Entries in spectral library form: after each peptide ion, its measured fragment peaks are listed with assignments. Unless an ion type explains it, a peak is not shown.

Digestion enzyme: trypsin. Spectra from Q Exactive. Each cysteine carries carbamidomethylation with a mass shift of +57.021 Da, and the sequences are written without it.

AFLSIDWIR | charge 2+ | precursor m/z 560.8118
Peak: 86.097, Intensity: 93 <imm L/I>
Peak: 120.081, Intensity: 63 <imm F>
Peak: 159.092, Intensity: 32 <imm W>
Peak: 173.129, Intensity: 5 <int. LS-28>
Peak: 175.119, Intensity: 14 <y1>
Peak: 191.118, Intensity: 58 <a2>
Peak: 201.124, Intensity: 8 <int. LS>
Peak: 219.113, Intensity: 31 <b2>
Peak: 271.177, Intensity: 5 <y2-17>
Peak: 415.197, Intensity: 4 <int. IDW>
Peak: 474.283, Intensity: 46 <y3>
Peak: 589.313, Intensity: 23 <y4>
Peak: 702.394, Intensity: 25 <y5>
Peak: 789.425, Intensity: 100 <y6>
Peak: 902.510, Intensity: 70 <y7>
Chance of being right: 0.99

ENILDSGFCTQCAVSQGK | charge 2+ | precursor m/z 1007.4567
Peak: 147.113, Intensity: 4 <y1>
Peak: 204.135, Intensity: 22 <y2>
Peak: 216.098, Intensity: 5 <a2>
Peak: 226.083, Intensity: 34 <b2-18>
Peak: 227.067, Intensity: 4 <b2-17>
Peak: 244.093, Intensity: 100 <b2>
Peak: 315.167, Intensity: 12 <y3-17>
Peak: 329.182, Intensity: 4 <a3>
Peak: 332.193, Intensity: 7 <y3>
Peak: 339.167, Intensity: 35 <b3-18>
Peak: 357.178, Intensity: 40 <b3>
Peak: 419.225, Intensity: 84 <y4>
Peak: 452.252, Intensity: 4 <b4-18>
Peak: 518.294, Intensity: 20 <y5>
Peak: 589.331, Intensity: 26 <y6>
Peak: 749.362, Intensity: 34 <y7>
Peak: 860.389, Intensity: 10 <y8-17>
Peak: 877.418, Intensity: 6 <y8>
Peak: 978.473, Intensity: 31 <y9>
Peak: 1121.481, Intensity: 5 <y10-17>
Peak: 1138.500, Intensity: 47 <y10>
Peak: 1285.564, Intensity: 14 <y11>
Peak: 1342.596, Intensity: 24 <y12>
Peak: 1429.629, Intensity: 54 <y13>
Peak: 1527.625, Intensity: 6 <y14-17>
Peak: 1544.655, Intensity: 72 <y14>
Peak: 1657.727, Intensity: 7 <y15>
Chance of being right: 0.99

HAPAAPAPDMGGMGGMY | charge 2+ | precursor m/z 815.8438
Peak: 110.071, Intensity: 29 <imm H>
Peak: 136.075, Intensity: 23 <imm Y>
Peak: 141.102, Intensity: 14 <int. AP-28>
Peak: 161.074, Intensity: 10 <int. MG-28>
Peak: 169.097, Intensity: 22 <int. AP>
Peak: 181.108, Intensity: 28 <a2>
Peak: 182.081, Intensity: 27 <y1>
Peak: 189.069, Intensity: 13 <int. MG>
Peak: 209.103, Intensity: 100 <b2>
Peak: 213.087, Intensity: 16 <int. PD>
Peak: 240.133, Intensity: 28 <int. APA>
Peak: 246.090, Intensity: 24 <int. MGG>
Peak: 313.120, Intensity: 9 <y2>
Peak: 337.187, Intensity: 8 <int. PAAP>
Peak: 344.126, Intensity: 5 <int. PDM>
Peak: 377.192, Intensity: 17 <b4>
Peak: 381.176, Intensity: 5 <int. PAPD>
Peak: 408.225, Intensity: 19 <int. PAAPA>
Peak: 420.234, Intensity: 8 <a5>
Peak: 448.229, Intensity: 44 <b5>
Peak: 458.168, Intensity: 9 <int. PDMGG>
Peak: 508.735, Intensity: 6 <b11^2>
Peak: 537.242, Intensity: 5 <b12^2>
Peak: 589.205, Intensity: 6 <int. PDMGGM>
Peak: 616.317, Intensity: 55 <b7>
Peak: 828.399, Intensity: 18 <b9>
Peak: 1015.358, Intensity: 6 <y10>
Peak: 1055.461, Intensity: 5 <b12-18>
Peak: 1073.476, Intensity: 51 <b12>
Peak: 1318.554, Intensity: 18 <b15>
Chance of being right: 0.99